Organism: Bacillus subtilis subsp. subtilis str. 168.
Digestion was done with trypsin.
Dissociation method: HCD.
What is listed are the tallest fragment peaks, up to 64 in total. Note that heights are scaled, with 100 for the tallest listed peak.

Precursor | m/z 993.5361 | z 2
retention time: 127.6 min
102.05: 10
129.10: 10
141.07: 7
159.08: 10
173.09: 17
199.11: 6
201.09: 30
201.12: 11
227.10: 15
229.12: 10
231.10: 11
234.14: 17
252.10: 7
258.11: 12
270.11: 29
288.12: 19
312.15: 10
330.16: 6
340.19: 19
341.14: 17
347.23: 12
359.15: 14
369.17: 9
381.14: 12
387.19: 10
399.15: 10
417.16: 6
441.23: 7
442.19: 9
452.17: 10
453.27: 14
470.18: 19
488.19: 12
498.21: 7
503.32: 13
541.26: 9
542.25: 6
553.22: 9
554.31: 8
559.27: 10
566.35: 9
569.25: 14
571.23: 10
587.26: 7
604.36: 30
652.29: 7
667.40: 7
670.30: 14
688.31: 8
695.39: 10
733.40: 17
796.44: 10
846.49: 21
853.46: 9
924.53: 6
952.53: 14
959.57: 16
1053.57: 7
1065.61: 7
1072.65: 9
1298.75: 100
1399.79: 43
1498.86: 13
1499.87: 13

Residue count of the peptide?
19 residues.

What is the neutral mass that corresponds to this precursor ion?
Result 1985.058 Da; calc: (m/z − 1.00728) × 2.

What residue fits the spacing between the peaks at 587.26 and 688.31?
The separation is 101.05, consistent with threonine (T) at residue mass 101.05.

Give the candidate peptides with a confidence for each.
AEGTEVTPELLLETGVISK
Confidence: 99%
Runners-up: none found

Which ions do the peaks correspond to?
102.05 = imm. E; 129.10 = y1-18; 141.07 = internal-GT-18; 159.08 = internal-GT; 173.09 = a2; 199.11 = internal-TP; 201.09 = b2; 201.12 = internal-VT; 227.10 = internal-PE; 229.12 = internal-EV; 231.10 = internal-TE; 234.14 = y2; 258.11 = b3; 270.11 = internal-EGT-18; 288.12 = internal-EGT; 312.15 = internal-TEV-18; 330.16 = internal-TEV; 340.19 = internal-PEL; 341.14 = b4-18; 347.23 = y3; 359.15 = b4; 387.19 = internal-GTEV; 417.16 = internal-EGTE; 441.23 = internal-TPEL; 453.27 = internal-PELL; 503.32 = y5; 559.27 = a6; 566.35 = internal-PELLL; 569.25 = b6-18; 587.26 = b6; 604.36 = y6; 670.30 = b7-18; 688.31 = b7; 695.39 = internal-PELLLE; 733.40 = y7; 846.49 = y8; 959.57 = y9; 1072.65 = y10; 1298.75 = y12; 1399.79 = y13; 1498.86 = y14; 1499.87 = y14 13C

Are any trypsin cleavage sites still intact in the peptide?
Missed sites: 0.

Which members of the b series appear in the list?
b2, b3, b4, b6 and b7.

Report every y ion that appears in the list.
y2, y3, y5, y6, y7, y8, y9, y10, y12, y13 and y14.

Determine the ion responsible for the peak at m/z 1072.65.
m/z 1072.65 represents y10, namely the last 10 residues (LLLETGVISK), charge 1+.